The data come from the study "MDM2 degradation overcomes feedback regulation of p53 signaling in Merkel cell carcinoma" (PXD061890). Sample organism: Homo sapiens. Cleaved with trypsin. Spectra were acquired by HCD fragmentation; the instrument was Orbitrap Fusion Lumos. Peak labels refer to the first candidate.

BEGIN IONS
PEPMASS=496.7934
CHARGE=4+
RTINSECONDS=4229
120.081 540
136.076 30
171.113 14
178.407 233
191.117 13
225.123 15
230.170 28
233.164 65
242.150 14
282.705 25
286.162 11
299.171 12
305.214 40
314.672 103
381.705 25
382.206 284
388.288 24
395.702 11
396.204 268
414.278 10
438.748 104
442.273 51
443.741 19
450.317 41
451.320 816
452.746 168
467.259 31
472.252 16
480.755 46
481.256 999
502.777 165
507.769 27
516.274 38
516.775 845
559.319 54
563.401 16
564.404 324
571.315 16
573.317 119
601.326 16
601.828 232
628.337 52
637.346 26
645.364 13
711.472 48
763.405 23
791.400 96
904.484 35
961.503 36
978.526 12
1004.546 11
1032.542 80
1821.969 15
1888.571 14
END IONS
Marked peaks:
| m/z | ion |
|---|---|
| 451.320 | y1+ +K[+304.2071] |
| 564.404 | y2+ +L |
| 282.705 | y2++ |
| 711.472 | y3+ +F |
| 442.273 | b1+ +[+304.2071]-H |
| 571.315 | b2+ +E |
| 286.162 | b2++ |
| 628.337 | b3+ +G |
| 314.672 | b3++ |
| 791.400 | b4+ +Y |
| 396.204 | b4++ |
| 904.484 | b5+ +L |
| 452.746 | b5++ |
| 961.503 | b6+ +G |
| 481.256 | b6++ |
| 1032.542 | b7+ +A |
| 516.775 | b7++ |
| 573.317 | b8++ +I |
| 601.828 | b9++ +G |
| 637.346 | b10++ +A |
| 443.741 | b5-H2O++ |
| 472.252 | b6-H2O++ |
| 507.769 | b7-H2O++ |
| 414.278 | a1+ |
| 763.405 | a4+ |
| 1004.546 | a7+ |
| 171.113 | internal LG |
| 242.150 | internal LGA |
| 299.171 | internal GAIG |
| 120.081 | immonium F |
| 136.076 | immonium Y |
| 305.214 | cleaved tag |
Top candidate: [+304.2071]-HEGYLGAIGAFLK[+304.2071] - 99%
Modified residues: a TMTpro tag on the N-terminus and a TMTpro tag on K13 | Chemical formula: C81[13C]14H148N18[15N]4O23 | Calculated monoisotopic mass: 1983.1439 Da | Intensity explained: 80% | Bond coverage: 12 of 12 | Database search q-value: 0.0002 | From protein: 4'-phosphopantetheine phosphatase (PANK4, Q9NVE7) | Position in protein: 355-367 | Order not shown by the fragments: none